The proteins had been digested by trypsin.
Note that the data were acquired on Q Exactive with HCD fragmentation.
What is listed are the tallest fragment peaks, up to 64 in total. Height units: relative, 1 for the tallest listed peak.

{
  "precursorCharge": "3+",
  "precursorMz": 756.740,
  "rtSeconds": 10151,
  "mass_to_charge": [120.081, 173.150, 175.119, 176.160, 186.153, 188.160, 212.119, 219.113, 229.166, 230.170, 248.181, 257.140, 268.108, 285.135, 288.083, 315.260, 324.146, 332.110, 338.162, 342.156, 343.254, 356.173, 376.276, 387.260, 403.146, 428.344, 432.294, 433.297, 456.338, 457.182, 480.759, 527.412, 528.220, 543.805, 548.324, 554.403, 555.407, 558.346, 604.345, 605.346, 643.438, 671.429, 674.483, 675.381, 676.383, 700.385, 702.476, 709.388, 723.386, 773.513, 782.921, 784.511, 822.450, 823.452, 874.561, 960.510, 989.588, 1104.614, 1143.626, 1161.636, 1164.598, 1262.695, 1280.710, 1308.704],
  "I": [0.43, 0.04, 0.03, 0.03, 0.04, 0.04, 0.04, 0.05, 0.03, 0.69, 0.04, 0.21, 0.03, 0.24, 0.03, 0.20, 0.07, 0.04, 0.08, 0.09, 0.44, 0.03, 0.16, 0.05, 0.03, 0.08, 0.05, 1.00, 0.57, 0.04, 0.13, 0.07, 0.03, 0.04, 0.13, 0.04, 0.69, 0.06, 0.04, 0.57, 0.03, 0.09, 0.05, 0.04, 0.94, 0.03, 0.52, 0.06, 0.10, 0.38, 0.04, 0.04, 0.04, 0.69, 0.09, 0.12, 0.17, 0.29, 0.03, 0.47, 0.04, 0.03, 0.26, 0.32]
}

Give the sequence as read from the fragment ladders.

The uncharged mass of the precursor at m/z 756.740 (3+) is 2267.198 Da.

y-ion ladder, read starting at the C-terminus, from H2O plus a proton (19.018):
y1 376.276: +357.258 = K(+229.16)
y2 433.297: +57.021 = G
y3 548.324: +115.027 = D
y4 605.346: +57.022 = G
y5 676.383: +71.037 = A
y6 823.452: +147.069 = F
y7 960.510: +137.058 = H
y9 1164.598: +204.088 = a gap that could be F + G
The last y ion falls 1103.61 short of MH+, which corresponds to a gap of unknown composition

Starting from a proton (1.007), the b series reads from the N-terminus:
b1 343.254: +342.247 = L/I with the terminal +229.16
b2 456.338: +113.084 = L/I
b3 555.407: +99.069 = V
b4 702.476: +147.069 = F
b5 773.513: +71.037 = A
b6 874.561: +101.048 = T
b7 989.588: +115.027 = D
b8 1104.614: +115.026 = D
b9 1161.636: +57.022 = G
b10 1308.704: +147.068 = F

The spectrum matches (+229.16)-LLVFATDDGFHFAGDGK(+229.16), whose calculated mass is 2267.199 Da. The ladders do not distinguish L from I.

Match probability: 0.99
Annotated peaks:
120.081	Imm-F
219.113	int FA
230.170	whole tag
257.140	int FH-28
285.135	int FH
288.083	int DDG
315.260	a1
332.110	int TDD
342.156	int GFH
343.254	b1
356.173	int HFA
376.276	y1
403.146	int ATDD
428.344	a2
433.297	y2
456.338	b2
457.182	int DGFH
480.759	y7^2+
527.412	a3
548.324	y3
555.407	b3
605.346	y4
674.483	a4
676.383	y5
702.476	b4
723.386	b11^2+
773.513	b5
823.452	y6
874.561	b6
960.510	y7
989.588	b7
1104.614	b8
1143.626	b9-18
1161.636	b9
1164.598	y9
1280.710	a10
1308.704	b10